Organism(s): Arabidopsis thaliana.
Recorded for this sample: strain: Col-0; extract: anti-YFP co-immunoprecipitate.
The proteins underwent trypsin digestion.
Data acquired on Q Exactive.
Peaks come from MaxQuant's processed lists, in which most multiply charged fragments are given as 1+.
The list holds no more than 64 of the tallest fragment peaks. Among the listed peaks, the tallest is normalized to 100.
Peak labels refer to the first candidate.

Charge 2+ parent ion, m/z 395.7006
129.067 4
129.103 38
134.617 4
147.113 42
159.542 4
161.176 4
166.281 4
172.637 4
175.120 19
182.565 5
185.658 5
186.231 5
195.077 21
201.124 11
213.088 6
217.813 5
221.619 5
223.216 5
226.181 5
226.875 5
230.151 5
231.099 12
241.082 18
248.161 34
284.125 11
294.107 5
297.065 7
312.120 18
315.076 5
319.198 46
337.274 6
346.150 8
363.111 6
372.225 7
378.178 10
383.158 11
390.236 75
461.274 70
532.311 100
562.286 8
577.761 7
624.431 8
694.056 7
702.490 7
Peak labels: y1 +K 147.113, y2 +T 248.161, y3 +A 319.198, y4 +A 390.236, y5 +A 461.274, y6 +A 532.311, y1-H2O 129.103, y2-H2O 230.151, y4-H2O 372.225, b2-H2O 241.082, b3-H2O 312.120, b4-H2O 383.158, a2 231.099
Candidate: EEAAAATK
Conf.: very strong, 99%
Alternatives: nothing close
Modified residues: none; Chemical formula: C32H55N9O14; Calculated mass: 789.3868 Da; Precursor mass error: -0.3 ppm; Backbone bonds with an ion: 6 of 7; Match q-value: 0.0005; Precursor neutral mass: 789.387 Da; Order not fixed by the main ion series: none